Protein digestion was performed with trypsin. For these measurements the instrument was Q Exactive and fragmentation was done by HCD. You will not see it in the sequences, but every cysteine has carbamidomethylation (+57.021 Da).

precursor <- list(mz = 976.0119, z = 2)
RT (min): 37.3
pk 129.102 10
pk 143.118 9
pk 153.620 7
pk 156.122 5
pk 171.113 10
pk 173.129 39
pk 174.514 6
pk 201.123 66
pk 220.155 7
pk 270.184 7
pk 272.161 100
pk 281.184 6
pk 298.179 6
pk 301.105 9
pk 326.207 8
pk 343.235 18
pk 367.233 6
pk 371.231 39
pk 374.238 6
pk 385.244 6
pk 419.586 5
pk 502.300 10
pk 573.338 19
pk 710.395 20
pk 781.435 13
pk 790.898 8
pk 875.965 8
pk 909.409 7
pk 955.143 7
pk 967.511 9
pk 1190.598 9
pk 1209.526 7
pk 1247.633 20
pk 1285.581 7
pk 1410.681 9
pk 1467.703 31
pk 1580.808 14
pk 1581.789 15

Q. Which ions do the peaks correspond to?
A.
374.238,y3 +NLK
502.300,y4 +Q
573.338,y5 +A
710.395,y6 +H
781.435,y7 +A
1190.598,y11
1247.633,y12 +G
1410.681,y13 +Y
1467.703,y14 +G
1580.808,y15 +L
790.898,y15++
875.965,y17++ +AV
201.123,b2 +TV
272.161,b3 +A
371.231,b4 +V
129.102,y1-H2O
173.129,a2
343.235,a4
967.511,prec-NH3++
143.118,int. VA-CO
171.113,int. VA
270.184,int. VAV

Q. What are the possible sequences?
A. TVAVLGYGSQGHAHAQNLK
Conf.: very strong
Runners-up: none

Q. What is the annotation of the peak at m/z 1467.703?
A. At m/z 1467.703: y14, corresponding to the last 14 residues (GYGSQGHAHAQNLK), charge 1+.